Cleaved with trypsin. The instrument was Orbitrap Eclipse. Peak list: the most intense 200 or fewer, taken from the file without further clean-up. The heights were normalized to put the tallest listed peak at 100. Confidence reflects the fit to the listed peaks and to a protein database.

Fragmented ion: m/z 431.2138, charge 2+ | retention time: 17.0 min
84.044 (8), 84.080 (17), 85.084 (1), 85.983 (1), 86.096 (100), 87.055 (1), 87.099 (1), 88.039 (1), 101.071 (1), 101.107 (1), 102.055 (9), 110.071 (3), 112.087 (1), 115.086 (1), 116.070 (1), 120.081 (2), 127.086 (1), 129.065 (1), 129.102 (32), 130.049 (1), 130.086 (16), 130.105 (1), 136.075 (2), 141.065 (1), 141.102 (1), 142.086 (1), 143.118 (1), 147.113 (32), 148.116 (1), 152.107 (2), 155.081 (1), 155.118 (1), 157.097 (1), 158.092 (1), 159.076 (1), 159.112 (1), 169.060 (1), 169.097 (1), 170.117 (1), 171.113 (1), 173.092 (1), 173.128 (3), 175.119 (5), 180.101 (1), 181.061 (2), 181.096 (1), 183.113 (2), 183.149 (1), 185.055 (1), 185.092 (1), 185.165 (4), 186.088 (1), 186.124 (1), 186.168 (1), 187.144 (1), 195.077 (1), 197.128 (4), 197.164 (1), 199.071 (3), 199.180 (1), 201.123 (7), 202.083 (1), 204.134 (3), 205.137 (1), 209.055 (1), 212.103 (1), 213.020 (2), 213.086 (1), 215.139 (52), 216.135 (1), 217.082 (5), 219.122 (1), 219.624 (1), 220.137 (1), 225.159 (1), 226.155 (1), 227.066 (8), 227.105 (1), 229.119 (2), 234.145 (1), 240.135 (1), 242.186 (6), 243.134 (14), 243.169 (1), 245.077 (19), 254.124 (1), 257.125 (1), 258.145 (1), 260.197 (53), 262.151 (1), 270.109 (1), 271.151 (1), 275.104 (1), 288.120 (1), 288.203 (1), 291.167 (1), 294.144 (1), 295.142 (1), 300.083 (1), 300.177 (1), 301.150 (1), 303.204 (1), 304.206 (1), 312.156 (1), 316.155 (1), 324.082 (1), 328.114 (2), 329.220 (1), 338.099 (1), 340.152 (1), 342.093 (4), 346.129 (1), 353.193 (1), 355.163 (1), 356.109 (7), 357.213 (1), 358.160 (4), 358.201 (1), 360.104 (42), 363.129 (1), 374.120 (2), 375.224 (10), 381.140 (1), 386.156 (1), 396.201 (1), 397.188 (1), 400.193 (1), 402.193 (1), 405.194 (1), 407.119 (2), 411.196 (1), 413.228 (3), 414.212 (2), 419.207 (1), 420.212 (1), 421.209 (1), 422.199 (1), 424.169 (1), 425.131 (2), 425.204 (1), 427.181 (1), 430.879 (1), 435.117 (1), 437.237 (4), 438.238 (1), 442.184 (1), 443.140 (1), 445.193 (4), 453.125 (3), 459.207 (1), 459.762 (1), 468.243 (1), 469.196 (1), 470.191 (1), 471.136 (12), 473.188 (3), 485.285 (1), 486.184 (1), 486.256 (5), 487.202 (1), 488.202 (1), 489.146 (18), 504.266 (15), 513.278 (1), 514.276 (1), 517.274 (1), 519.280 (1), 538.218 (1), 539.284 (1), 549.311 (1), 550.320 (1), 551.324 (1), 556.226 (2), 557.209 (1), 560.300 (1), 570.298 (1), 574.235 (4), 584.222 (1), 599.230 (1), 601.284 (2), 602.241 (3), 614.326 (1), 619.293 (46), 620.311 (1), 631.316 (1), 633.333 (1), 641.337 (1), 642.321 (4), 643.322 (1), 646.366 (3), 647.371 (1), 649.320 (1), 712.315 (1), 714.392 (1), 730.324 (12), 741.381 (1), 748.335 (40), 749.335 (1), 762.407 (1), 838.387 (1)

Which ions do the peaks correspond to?
147.113 = y1 | 260.197 = y2 | 375.224 = y3 | 504.266 = y4 | 619.293 = y5 | 748.335 = y6 | 243.134 = b2 | 358.160 = b3 | 487.202 = b4 | 129.102 = y1-H2O | 130.086 = y1-NH3 | 242.186 = y2-H2O | 243.169 = y2-NH3 | 357.213 = y3-H2O | 358.201 = y3-NH3 | 486.256 = y4-H2O | 601.284 = y5-H2O | 730.324 = y6-H2O | 340.152 = b3-H2O | 469.196 = b4-H2O | 584.222 = b5-H2O | 215.139 = a2 | 459.207 = a4 | 201.123 = internal DI-CO | 217.082 = internal ED-CO | 227.066 = internal ED-H2O | 229.119 = internal DI | 245.077 = internal ED | 342.093 = internal DED-H2O | 356.109 = internal EDE-H2O | 360.104 = internal DED | 374.120 = internal EDE | 473.188 = internal DEDI | 489.146 = internal EDED | 84.044 = imm. E-H2O | 84.080 = imm. K-NH3 | 86.096 = imm. L/I | 88.039 = imm. D | 101.107 = imm. K | 102.055 = imm. E | 85.084 = imm. K-NH3 M+1 | 87.099 = imm. L/I M+1 | 130.105 = y1-H2O M+1 | 148.116 = y1 M+1 | 749.335 = y6 M+1

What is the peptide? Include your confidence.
{"LEDEDIK": "99%"}

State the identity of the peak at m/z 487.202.
m/z 487.202, ion b4, the first 4 residues (LEDE), charge 1+.